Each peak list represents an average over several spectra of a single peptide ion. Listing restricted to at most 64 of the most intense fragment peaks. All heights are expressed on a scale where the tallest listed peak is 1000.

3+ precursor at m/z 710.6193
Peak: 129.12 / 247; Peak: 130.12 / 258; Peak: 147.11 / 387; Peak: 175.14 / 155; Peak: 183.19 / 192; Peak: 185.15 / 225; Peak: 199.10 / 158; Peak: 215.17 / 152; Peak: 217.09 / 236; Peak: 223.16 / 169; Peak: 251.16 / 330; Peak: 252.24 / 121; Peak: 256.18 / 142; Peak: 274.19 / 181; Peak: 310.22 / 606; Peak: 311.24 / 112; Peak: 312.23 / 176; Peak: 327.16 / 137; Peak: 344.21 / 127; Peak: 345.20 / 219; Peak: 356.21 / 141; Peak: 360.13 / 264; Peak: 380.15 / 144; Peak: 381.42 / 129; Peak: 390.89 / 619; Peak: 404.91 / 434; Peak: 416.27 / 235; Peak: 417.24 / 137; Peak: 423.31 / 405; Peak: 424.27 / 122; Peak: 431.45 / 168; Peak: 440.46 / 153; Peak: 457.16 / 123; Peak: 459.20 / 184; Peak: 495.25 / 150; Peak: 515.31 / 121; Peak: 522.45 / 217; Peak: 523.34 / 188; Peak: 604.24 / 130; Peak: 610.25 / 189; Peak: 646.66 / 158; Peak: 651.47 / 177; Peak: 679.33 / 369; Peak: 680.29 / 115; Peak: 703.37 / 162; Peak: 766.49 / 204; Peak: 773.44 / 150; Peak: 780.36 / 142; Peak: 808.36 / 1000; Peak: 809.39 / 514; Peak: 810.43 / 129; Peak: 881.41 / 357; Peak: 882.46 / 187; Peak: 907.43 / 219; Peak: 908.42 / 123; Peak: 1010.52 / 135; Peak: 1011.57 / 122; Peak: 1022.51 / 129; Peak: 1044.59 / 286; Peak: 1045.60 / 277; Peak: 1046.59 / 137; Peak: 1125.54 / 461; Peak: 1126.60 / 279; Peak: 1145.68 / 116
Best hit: HLEDDS[Phospho]EVDEDDEVIYK
Confidence: firm
Also possible: -
Calculated monoisotopic mass: 2128.8362 Da; Matched intensity: 54%; Bonds covered: 13 of 16; Order not shown by the fragments: H1-L2, S6-V8
Interpreted peaks: 129.12 y1-18 | 130.12 y1-17 | 147.11 y1 | 223.16 a2 | 251.16 b2 | 310.22 y2 | 380.15 b3 | 404.91 b7-98^2 | 423.31 y3 | 424.27 y3 13C | 495.25 b4 | 522.45 y4 | 610.25 b5 | 651.47 y5 | 679.33 b6-98 | 680.29 b6-98 13C | 766.49 y6 | 808.36 b7-98 | 809.39 b7-98 13C | 881.41 y7 | 882.46 y7 13C | 907.43 b8-98 | 908.42 b8-98 13C | 1010.52 y8 | 1125.54 y9 | 1126.60 y9 13C

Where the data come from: Species of origin: Zea mays. The fragments were produced by HCD. Fragment tolerance: 0.5 m/z.